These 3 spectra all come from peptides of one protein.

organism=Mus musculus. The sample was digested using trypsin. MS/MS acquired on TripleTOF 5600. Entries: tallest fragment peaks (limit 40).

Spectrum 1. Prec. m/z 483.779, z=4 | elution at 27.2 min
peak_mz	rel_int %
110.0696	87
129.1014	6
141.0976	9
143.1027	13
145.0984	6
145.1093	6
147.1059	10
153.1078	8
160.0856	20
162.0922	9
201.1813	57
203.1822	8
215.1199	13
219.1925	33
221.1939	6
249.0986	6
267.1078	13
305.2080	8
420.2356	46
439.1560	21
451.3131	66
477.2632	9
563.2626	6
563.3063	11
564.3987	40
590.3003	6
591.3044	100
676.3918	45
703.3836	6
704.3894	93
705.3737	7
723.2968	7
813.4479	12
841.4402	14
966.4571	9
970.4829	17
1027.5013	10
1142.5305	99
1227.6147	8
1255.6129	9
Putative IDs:
#1 (itraq8)-DGNLHEGDIILK(itraq8): 99%
Assigned peaks: imm. H at 110.0696; int(HE-H2O) at 249.0986; int(HE) at 267.1078; tag ion at 305.2080; b1 at 420.2356; int(HEGD) at 439.1560; y1 at 451.3131; b2 at 477.2632; b8-NH3 2+ at 563.2626; a3 at 563.3063; y2 at 564.3987; b3 at 591.3044; a4 at 676.3918; b4 at 704.3894; a5 at 813.4479; b5 at 841.4402; b6 at 970.4829; b7 at 1027.5013; b8 at 1142.5305; a9 at 1227.6147; b9 at 1255.6129

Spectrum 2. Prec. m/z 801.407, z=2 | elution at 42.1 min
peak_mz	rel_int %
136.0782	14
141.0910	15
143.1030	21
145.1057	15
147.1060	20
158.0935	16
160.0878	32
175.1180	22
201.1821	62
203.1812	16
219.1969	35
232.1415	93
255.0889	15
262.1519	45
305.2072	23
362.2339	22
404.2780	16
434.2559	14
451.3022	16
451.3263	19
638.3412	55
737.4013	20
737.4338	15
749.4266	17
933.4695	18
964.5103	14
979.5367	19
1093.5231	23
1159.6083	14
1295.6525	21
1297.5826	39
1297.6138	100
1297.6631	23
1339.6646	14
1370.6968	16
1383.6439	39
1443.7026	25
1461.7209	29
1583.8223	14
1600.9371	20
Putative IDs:
#1 (itraq8)-GFEVIEEFDGR: 99%
Assigned peaks: y1-NH3 at 158.0935; y1 at 175.1180; y2 at 232.1415; b1 at 362.2339; b3 at 638.3412; b4 at 737.4013; b6 at 979.5367; y9 at 1093.5231; b9 at 1370.6968

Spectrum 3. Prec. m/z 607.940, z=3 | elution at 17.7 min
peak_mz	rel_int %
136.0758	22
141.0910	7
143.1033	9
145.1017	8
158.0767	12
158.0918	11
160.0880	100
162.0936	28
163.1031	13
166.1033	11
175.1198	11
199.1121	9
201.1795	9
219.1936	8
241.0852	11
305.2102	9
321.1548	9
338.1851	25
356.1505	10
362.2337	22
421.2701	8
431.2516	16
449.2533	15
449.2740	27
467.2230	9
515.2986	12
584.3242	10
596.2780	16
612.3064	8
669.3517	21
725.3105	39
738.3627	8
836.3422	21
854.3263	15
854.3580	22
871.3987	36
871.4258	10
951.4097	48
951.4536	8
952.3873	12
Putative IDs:
#1 (itraq8)-GSYGSDPEEEEYR: 99%
Assigned peaks: imm. Y at 136.0758; y1-NH3 at 158.0918; y1 at 175.1198; y2-NH3 at 321.1548; y2 at 338.1851; b1 at 362.2337; a2 at 421.2701; b2-H2O at 431.2516; b2 at 449.2740; y3 at 467.2230; a3 at 584.3242; y4 at 596.2780; b4 at 669.3517; y5 at 725.3105; b5-H2O at 738.3627; y6-H2O at 836.3422; y6 at 854.3580; b6 at 871.3987; y7 at 951.4097

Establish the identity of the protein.
Tight junction protein 2 (Tjp2, Q9Z0U1).

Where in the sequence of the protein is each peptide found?
GFEVIEEFDGR (116-126), DGNLHEGDIILK (321-332), GSYGSDPEEEEYR (1132-1144).

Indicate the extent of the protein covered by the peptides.
36 of its 1167 residues (3%).